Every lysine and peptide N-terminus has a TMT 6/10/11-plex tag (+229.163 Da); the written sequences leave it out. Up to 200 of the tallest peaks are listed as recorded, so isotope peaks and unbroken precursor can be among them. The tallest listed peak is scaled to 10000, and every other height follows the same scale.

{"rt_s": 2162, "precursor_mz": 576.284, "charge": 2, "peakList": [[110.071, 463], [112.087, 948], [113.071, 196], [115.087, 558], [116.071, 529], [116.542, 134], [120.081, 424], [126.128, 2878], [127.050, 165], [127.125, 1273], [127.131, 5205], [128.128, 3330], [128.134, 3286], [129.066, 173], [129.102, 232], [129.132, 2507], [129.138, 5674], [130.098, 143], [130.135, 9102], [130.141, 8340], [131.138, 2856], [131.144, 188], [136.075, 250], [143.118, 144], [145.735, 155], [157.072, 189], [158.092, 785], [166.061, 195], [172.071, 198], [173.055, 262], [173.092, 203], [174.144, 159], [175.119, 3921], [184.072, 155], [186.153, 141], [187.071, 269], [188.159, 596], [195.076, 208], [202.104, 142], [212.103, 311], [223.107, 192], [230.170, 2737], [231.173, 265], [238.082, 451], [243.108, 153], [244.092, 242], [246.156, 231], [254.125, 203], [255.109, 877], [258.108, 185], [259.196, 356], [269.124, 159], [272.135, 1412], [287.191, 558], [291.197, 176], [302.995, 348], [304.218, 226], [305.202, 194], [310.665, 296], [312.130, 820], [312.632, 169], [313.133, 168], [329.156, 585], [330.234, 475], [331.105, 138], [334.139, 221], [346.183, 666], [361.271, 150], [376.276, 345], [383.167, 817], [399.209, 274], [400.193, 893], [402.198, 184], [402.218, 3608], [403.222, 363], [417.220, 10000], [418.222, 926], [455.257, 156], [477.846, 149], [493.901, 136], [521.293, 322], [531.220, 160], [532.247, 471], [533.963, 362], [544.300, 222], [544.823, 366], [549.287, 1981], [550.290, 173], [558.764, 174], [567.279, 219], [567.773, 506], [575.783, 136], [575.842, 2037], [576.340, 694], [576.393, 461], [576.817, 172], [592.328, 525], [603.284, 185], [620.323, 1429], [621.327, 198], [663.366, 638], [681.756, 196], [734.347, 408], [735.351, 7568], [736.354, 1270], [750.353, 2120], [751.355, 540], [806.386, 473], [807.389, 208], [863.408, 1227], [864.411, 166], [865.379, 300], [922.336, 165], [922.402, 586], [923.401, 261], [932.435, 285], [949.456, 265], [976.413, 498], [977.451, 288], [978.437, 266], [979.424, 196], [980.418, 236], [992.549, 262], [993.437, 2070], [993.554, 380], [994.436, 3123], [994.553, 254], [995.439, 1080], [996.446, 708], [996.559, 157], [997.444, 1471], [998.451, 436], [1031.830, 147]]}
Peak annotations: 175.119 y1, 346.183 y3, 417.220 y4, 532.247 y5, 603.284 y6, 750.353 y7, 865.379 y8, 287.191 b1, 402.218 b2, 549.287 b3, 620.323 b4, 735.351 b5, 806.386 b6, 863.408 b7, 977.451 b8, 158.092 y1-17, 272.135 y2-17, 329.156 y3-17, 399.209 y4-18, 400.193 y4-17, 259.196 a1, 521.293 a3, 592.328 a4, 949.456 a8, 567.279 parent-18^2, 567.773 parent-17^2, 129.066 internal AG, 172.071 internal GN, 187.071 internal AD, 243.108 internal AGN, 244.092 internal DAG, 258.108 internal ADA, 334.139 internal DFA, 112.087 Imm-R-17, 120.081 Imm-F, 230.170 cleaved tag, 126.128 tag reporter, 127.125 tag reporter, 127.131 tag reporter, 128.128 tag reporter, 128.134 tag reporter, 129.132 tag reporter, 129.138 tag reporter, 130.135 tag reporter, 130.141 tag reporter, 131.138 tag reporter, 131.144 tag reporter, 231.173 cleaved tag M+1, 403.222 b2 M+1, 418.222 y4 M+1, 550.290 b3 M+1, 621.327 b4 M+1, 736.354 b5 M+1, 751.355 y7 M+1, 807.389 b6 M+1, 864.411 b7 M+1
Interpretation: GDFADAGNR
Probability: 0.99
Modified residues: only the fixed ones
Matched intensity: 75%
Protein: Fibrinogen alpha chain (FGA, A0A3Q2HTG2)
Position in protein: 112-120
Measured neutral mass: 1150.553 Da
Stretches of unproven order: none

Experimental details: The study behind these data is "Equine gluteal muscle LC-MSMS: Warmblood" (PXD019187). The sample material stems from Equus caballus. Snap-frozen gluteal muscle in RIPA buffer; FASP trypsin digest; C18 desalting; TMT10 labelling, pooled; OFFGEL fractionation into 12 fractions; EASY-nLC 1200 C18 nano-LC; Q Exactive HF-X, top 20 HCD. Sample details: strain: Warmblood; material: gluteus medius muscle; mixed groups: myofibrillar myopathy and control horses in one TMT10 set; extract: RIPA buffer protein extract, tryptic peptides. The protease here was trypsin.